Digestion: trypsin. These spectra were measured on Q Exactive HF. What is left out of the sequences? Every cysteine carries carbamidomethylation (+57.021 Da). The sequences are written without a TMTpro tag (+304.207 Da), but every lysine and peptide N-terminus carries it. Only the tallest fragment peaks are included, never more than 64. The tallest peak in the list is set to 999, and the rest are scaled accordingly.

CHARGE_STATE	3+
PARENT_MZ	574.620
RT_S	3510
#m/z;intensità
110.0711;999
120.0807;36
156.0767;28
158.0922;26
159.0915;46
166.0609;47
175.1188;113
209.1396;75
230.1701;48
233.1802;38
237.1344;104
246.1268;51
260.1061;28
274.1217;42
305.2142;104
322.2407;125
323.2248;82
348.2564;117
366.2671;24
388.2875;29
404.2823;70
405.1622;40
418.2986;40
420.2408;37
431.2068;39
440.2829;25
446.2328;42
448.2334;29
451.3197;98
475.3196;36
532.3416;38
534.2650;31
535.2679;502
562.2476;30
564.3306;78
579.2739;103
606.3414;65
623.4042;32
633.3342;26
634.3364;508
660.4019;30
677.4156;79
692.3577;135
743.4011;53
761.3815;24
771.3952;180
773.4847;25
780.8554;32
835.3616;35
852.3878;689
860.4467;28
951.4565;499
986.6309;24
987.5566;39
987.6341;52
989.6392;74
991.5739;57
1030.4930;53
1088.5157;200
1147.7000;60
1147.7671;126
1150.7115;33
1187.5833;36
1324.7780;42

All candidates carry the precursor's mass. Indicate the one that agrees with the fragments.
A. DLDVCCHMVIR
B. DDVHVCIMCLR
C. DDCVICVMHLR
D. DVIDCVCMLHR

It's B: DDVHVCIMCLR. Matching b and y ions: 2 for A, 13 for B, 4 for C and 2 for D.

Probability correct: 0.99
Fragment annotation: H immonium 110.0711 | y6 852.3878 | b3 634.3364 | b2 535.2679 | y7 951.4565 | y8 1088.5157 | b4 771.3952 | y5 692.3577 | y1 175.1188 | whole tag 305.2142 | internal VH 237.1344 | y4 579.2739 | internal VH-CO 209.1396 | a3 606.3414 | a4 743.4011 | b6 1030.4930 | internal CI-CO 246.1268 | internal CI 274.1217 | internal CIM 405.1622 | y3-NH3 431.2068 | b1 420.2408 | y9 1187.5833 | y6-NH3 835.3616 | y4-NH3 562.2476 | y3 448.2334 | internal VC 260.1061 | y1-NH3 158.0922